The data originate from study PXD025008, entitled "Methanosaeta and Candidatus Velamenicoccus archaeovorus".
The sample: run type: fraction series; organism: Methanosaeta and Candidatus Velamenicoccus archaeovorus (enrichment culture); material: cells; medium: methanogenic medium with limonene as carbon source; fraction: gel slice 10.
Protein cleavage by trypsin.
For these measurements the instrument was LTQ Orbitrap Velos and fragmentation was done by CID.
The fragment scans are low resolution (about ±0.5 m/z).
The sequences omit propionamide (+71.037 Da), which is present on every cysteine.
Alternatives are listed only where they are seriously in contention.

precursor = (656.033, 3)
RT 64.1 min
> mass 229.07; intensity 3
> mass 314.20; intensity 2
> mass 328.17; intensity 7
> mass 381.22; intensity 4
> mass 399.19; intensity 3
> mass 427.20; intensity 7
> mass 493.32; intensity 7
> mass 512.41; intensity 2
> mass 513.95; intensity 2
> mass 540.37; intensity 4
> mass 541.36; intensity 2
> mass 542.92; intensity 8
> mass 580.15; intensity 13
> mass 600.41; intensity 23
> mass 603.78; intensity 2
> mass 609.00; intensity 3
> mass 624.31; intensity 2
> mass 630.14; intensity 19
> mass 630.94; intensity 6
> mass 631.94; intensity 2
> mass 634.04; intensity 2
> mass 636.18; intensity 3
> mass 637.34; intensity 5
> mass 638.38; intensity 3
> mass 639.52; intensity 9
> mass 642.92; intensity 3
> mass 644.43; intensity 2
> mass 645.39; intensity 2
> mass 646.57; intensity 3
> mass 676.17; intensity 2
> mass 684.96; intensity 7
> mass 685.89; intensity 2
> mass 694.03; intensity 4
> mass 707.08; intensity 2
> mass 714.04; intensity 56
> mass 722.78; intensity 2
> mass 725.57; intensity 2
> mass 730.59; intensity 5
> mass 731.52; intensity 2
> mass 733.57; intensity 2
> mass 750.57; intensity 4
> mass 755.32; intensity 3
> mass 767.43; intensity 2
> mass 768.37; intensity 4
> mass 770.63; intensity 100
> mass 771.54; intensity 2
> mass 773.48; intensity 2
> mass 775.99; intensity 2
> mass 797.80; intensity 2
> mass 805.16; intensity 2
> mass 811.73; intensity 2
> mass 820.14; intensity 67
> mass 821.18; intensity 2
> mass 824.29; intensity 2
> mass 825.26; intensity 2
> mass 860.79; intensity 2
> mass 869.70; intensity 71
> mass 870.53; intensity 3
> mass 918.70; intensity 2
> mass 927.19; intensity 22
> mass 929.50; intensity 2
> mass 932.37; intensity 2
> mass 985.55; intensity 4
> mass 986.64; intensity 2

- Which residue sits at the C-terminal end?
  That is arginine (R).

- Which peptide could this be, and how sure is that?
  IDVVLNIDVPDEELVKR
Conf.: 0.99
Next best: none found

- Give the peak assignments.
    770.63 y13++
  869.70 y15++
  820.14 y14++
  714.04 y12++
  600.41 y10++
  927.19 y16++
  580.15 y15+++
  542.92 y9++
  328.17 b3
  493.32 y8++
  427.20 b4
  637.34 b6-NH3
  985.55 y8
  540.37 b5
  229.07 b2
  638.38 b6-NH3 13C
  767.43 b7
  773.48 y6
  986.64 y8 13C
  541.36 b5 13C

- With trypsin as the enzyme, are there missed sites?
  The enzyme failed to cut after K16, giving a count of 1.

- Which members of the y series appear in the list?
  y6, y8, y9, y10, y12, y13, y14, y15 and y16.